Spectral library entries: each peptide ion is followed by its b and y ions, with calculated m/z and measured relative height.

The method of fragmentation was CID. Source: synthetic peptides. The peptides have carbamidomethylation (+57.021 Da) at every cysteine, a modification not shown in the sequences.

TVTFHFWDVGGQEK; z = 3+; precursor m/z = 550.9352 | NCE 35
201.123 4 b2
309.166 1 y6^2
460.227 1 b7^2
461.235 2 y4
517.740 1 b8^2
518.257 11 y5
533.254 4 y9^2
567.274 2 b9^2
601.783 2 y10^2
617.325 2 y6
675.317 3 y11^2
725.841 100 y12^2
732.352 3 y7
733.367 2 b6
1034.473 1 b8

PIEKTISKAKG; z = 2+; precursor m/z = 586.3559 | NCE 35
204.134 5 y2
211.144 4 b2
275.171 6 y3
302.195 2 y6^2
340.187 8 b3
403.266 5 y4
416.766 4 y8^2
449.274 1 b8^2
468.282 10 b4
481.287 13 y9^2
484.792 10 b9^2
490.298 15 y5
537.830 11 y10^2
548.840 100 b10^2
569.329 57 b5
603.382 10 y6
682.413 8 b6
704.430 36 y7
769.445 2 b7
832.525 19 y8
897.540 11 b8
961.568 13 y9
968.578 17 b9

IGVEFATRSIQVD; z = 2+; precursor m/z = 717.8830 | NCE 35
233.113 3 y2
361.172 9 y3
399.224 2 b4
474.256 2 y4
481.259 2 b9^2
537.801 5 b10^2
546.292 5 b5
561.288 4 y5
583.296 2 y10^2
601.830 100 b11^2
617.329 5 b6
651.364 36 b12^2
661.341 1 y12^2
818.437 9 y7
874.478 12 b8
889.474 7 y8
961.510 9 b9
1036.542 5 y9
1074.594 37 b10
1165.585 2 y10
1202.653 16 b11

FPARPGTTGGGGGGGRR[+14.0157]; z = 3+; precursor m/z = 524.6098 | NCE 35
189.135 21 y1
201.632 1 y3^2
230.143 4 y4^2
245.128 6 b2
258.654 5 y5^2
285.163 1 b5^2
287.164 7 y6^2
313.674 1 b6^2
315.675 11 y7^2
344.186 8 y8^2
345.236 3 y2
364.198 3 b7^2
372.697 13 y9^2
402.257 3 y3
414.722 4 b8^2
423.220 8 y10^2
443.233 18 b9^2
459.279 9 y4
471.743 12 b10^2
472.267 35 b4
473.744 8 y11^2
500.254 29 b11^2
502.255 40 y12^2
516.300 19 y5
528.765 2 b12^2
550.781 100 y13^2
557.275 5 b13^2
569.319 2 b5
573.322 7 y6
585.786 4 b14^2
614.297 6 b15^2
626.341 7 b6
628.832 10 y14^2
630.343 11 y7
664.351 19 y15^2
687.365 6 y8
692.347 36 b16^2
712.877 21 y16^2
727.389 8 b7
744.386 3 y9
828.436 6 b8
885.458 5 b9
942.479 4 b10
999.501 3 b11
1056.522 1 b12

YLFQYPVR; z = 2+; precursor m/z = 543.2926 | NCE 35
277.155 27 b2
331.685 2 y5^2
371.240 16 y3
405.219 24 y6^2
424.223 10 b3
461.761 4 y7^2
534.303 100 y4
552.282 7 b4
662.362 23 y5
715.345 8 b5
809.430 68 y6
911.466 2 b7
922.515 2 y7

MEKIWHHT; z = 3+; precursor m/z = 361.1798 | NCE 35
120.066 2 y1
129.066 1 y2^2
257.124 1 y2
261.090 4 b2
290.635 1 y4^2
344.678 2 b5^2
347.177 1 y5^2
394.183 3 y3
411.224 17 y6^2
475.746 100 y7^2
481.737 15 b7^2
580.263 1 y4
693.347 2 y5

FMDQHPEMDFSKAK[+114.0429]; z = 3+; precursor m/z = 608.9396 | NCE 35
261.156 4 y1
279.116 10 b2
332.193 4 y2
347.698 3 y5^2
394.143 5 b3
405.211 3 y6^2
443.182 6 b7^2
460.288 6 y3
470.731 6 y7^2
508.702 6 b8^2
522.202 3 b4
535.253 1 y8^2
547.320 22 y4
566.215 24 b9^2
583.779 30 y9^2
639.750 8 b10^2
652.309 9 y10^2
659.261 10 b5
683.266 2 b11^2
694.388 15 y5
716.338 16 y11^2
756.313 3 b6
773.851 100 y12^2
782.832 5 b13^2
809.415 9 y6
839.372 40 y13^2
885.356 4 b7
940.456 3 y7
1016.396 2 b8
1131.423 3 b9
1166.551 2 y9

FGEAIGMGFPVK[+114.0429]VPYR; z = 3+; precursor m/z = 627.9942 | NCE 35
205.097 6 b2
218.121 1 y3^2
267.655 1 y4^2
334.140 7 b3
338.182 2 y2
388.724 9 y5^2
405.177 14 b4
435.235 33 y3
438.259 3 y6^2
486.785 100 y7^2
518.261 20 b5
534.303 24 y4
560.319 15 y8^2
575.282 13 b6
588.830 22 y9^2
654.350 15 y10^2
674.840 6 b12^2
682.861 58 y11^2
706.323 11 b7
724.374 7 b13^2
739.403 56 y12^2
763.344 10 b8
772.900 2 b14^2
774.921 25 y13^2
776.441 13 y5
839.443 25 y14^2
854.432 2 b15^2
867.953 23 y15^2
875.510 7 y6
910.413 15 b9
972.562 30 y7
1106.534 4 b11

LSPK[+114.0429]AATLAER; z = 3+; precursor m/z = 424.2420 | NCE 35
175.119 2 y1
201.123 48 b2
244.645 9 y4^2
270.661 3 b4^2
295.169 13 y5^2
304.162 12 y2
306.179 2 b5^2
330.687 4 y6^2
341.698 21 b6^2
375.199 62 y3
392.222 25 b7^2
448.764 28 b8^2
484.282 16 b9^2
488.283 20 y4
535.801 100 y9^2
540.314 4 b4
548.803 2 b10^2
579.317 4 y10^2
589.330 16 y5
611.351 5 b5
682.388 8 b6
783.436 5 b7

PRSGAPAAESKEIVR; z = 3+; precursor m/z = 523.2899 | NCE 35
175.119 52 y1
254.161 10 b2
274.187 10 y2
283.656 14 b6^2
319.174 14 b7^2
322.708 14 y5^2
341.193 14 b3
354.693 38 b8^2
366.224 67 y6^2
387.271 48 y3
398.215 10 b4
419.214 19 b9^2
430.745 19 y7^2
462.730 48 b10^2
466.264 48 y8^2
469.252 76 b5
501.783 52 y9^2
516.314 100 y4
550.309 81 y10^2
566.305 10 b6
585.828 10 y11^2
591.299 57 b12^2
614.338 10 y12^2
637.342 48 b7
644.409 43 y5
647.841 24 b13^2
657.854 24 y13^2
697.375 86 b14^2
708.379 38 b8
731.441 62 y6
735.905 10 y14^2
837.421 48 b9
860.484 19 y7
924.453 14 b10
931.521 10 y8

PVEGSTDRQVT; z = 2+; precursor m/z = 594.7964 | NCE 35
197.128 9 b2
219.134 1 y2
326.171 11 b3
383.193 4 b4
421.704 3 b8^2
470.225 3 b5
485.733 57 b9^2
496.736 1 y9^2
503.294 8 y4
535.267 100 b10^2
571.272 2 b6
618.321 4 y5
686.299 6 b7
719.368 7 y6
806.400 6 y7
842.400 3 b8
863.422 22 y8
970.459 7 b9
992.464 36 y9
1069.527 2 b10
1091.533 3 y10

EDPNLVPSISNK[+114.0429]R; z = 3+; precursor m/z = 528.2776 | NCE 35
245.077 3 b2
309.670 2 y4^2
409.728 1 y6^2
458.254 69 y7^2
507.788 100 y8^2
564.330 5 y9^2
569.257 2 b5
618.332 2 y4
621.352 4 y10^2
668.325 5 b6
669.878 20 y11^2
915.501 2 y7

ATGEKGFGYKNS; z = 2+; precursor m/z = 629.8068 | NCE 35
220.093 12 y2
348.188 5 y3
359.156 12 b4
450.732 7 y8^2
456.217 5 b9^2
511.251 43 y4
515.254 7 y9^2
520.264 12 b10^2
544.273 67 b6
568.273 100 y5
577.285 90 b11^2
594.288 67 y11^2
691.341 21 b7
715.341 12 y6
748.362 7 b8
772.362 21 y7
900.457 17 y8
911.426 64 b9
1039.521 48 b10
1086.521 12 y10

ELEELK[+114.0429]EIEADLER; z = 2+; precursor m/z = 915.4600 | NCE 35
304.162 5 y2
372.177 10 b3
417.246 31 y3
501.219 5 b4
532.273 37 y4
549.787 1 b8^2
603.310 66 y5
608.812 6 y9^2
614.303 22 b5
665.354 13 y10^2
707.341 1 b11^2
729.875 11 y11^2
732.352 96 y6
794.397 20 y12^2
828.404 1 b13^2
845.436 58 y7
850.939 7 y13^2
856.441 27 b6
974.479 100 y8
985.484 14 b7
1098.568 26 b8
1216.617 64 y9
1227.610 21 b9
1298.647 14 b10
1329.701 18 y10
1413.674 10 b11
1458.743 9 y11
1526.758 5 b12
1587.786 2 y12
1655.801 7 b13